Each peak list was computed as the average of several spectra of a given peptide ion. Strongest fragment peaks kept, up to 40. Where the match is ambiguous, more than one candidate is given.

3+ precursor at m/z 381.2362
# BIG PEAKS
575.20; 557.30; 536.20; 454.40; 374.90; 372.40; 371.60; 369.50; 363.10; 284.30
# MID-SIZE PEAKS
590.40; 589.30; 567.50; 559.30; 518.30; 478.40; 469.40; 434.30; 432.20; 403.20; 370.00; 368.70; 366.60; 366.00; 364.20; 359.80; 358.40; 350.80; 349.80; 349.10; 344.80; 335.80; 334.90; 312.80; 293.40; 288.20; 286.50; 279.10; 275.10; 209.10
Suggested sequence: KIVILGDGAAGK
Confidence in the match: almost certain
Other possibilities: none in contention
Modifications: none | Molecular formula: C51H92N14O15 | Calculated monoisotopic mass: 1140.6867 Da | Share of listed intensity explained: 32% | Protein's organism: Schizosaccharomyces pombe
Labelled peaks:
454.40  b4
575.20  y7
284.30  b5++
344.80  y8++
567.50  b5
312.80  b6++
403.20  y5
275.10  y3
288.20  y7++
518.30  y6
434.30  b9++

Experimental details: Sample origin: Schizosaccharomyces pombe. Fragmentation method: CID. Expect fragment mass errors of up to 0.5 m/z.